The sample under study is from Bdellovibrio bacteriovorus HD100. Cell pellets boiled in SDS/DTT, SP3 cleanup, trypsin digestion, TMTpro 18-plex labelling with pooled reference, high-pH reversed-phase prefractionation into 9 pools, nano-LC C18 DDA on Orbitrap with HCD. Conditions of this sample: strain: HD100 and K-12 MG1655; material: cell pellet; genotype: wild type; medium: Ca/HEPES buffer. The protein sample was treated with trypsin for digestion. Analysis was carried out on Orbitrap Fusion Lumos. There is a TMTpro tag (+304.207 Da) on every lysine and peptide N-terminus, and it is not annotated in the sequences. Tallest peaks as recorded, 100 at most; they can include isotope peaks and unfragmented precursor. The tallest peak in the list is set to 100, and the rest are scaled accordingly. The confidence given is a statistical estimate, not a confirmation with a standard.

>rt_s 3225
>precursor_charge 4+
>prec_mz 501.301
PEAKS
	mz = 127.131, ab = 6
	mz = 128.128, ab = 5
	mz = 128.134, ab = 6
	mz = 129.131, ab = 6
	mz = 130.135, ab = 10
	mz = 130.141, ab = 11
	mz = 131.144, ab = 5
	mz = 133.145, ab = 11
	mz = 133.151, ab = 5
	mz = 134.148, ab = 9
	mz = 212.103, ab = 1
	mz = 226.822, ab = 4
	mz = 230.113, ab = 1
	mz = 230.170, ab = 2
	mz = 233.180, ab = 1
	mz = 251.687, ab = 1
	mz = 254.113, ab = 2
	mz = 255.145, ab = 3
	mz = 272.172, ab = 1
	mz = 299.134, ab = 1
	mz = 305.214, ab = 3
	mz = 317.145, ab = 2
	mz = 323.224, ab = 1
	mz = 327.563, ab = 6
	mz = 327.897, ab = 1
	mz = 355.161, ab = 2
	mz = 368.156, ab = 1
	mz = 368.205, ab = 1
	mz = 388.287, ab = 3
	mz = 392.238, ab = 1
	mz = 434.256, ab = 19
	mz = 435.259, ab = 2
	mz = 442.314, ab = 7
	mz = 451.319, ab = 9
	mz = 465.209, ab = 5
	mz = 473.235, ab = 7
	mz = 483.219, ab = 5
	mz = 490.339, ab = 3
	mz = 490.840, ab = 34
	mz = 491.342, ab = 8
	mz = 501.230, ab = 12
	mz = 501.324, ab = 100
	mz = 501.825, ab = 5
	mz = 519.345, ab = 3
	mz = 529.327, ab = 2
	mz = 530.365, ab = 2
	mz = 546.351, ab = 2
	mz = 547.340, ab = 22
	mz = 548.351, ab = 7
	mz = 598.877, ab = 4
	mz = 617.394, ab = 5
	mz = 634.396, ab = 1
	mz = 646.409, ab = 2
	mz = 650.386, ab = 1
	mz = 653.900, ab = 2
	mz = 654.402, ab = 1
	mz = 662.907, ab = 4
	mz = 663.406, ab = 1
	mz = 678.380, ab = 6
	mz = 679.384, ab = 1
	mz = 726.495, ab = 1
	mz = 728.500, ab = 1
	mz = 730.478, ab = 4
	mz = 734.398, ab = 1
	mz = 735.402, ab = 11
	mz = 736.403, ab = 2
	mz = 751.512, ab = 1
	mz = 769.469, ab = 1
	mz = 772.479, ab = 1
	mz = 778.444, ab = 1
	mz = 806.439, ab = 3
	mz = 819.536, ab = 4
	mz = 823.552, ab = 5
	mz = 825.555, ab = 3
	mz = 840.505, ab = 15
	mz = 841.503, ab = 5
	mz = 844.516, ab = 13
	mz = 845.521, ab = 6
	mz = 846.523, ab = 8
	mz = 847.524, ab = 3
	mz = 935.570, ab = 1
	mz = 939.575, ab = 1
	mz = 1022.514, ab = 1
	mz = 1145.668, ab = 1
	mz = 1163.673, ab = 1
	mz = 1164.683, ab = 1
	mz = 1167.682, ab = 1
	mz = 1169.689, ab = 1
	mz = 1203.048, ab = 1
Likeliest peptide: EIMGATDPKK [near certain]
Modifications: only the fixed ones | Chemical formula: C70[13C]21H155N15[15N]6O25S | Explained intensity: 49% | Protein: Nucleoside diphosphate kinase (ndk, Q6MGU4) | Position in protein: 88-97 | Species: Bdellovibrio bacteriovorus | Residues the ladder does not order: none
Peak labels: 127.13 tag reporter, 128.13 tag reporter, 128.13 tag reporter, 129.13 tag reporter, 130.14 tag reporter, 130.14 tag reporter, 131.14 tag reporter, 133.15 tag reporter, 133.15 tag reporter, 134.15 tag reporter, 212.10 internal GAT-H2O, 230.11 internal GAT, 305.21 whole tag, 327.56 y3^3+, 327.90 y3^3+ isotope, 434.26 b1, 435.26 b1 isotope, 442.31 y2^2+, 451.32 y1, 490.84 y3^2+, 491.34 y3^2+ isotope, 519.35 a2, 529.33 b2-H2O, 530.37 internal PK, 547.34 b2, 548.35 y4^2+, 598.88 y5^2+, 634.40 y6^2+, 650.39 a3, 653.90 y7-H2O^2+, 654.40 y7-H2O^2+ isotope, 662.91 y7^2+, 663.41 y7^2+ isotope, 678.38 b3, 679.38 b3 isotope, 735.40 b4, 736.40 b4 isotope, 778.44 a5, 806.44 b5, 1022.51 b7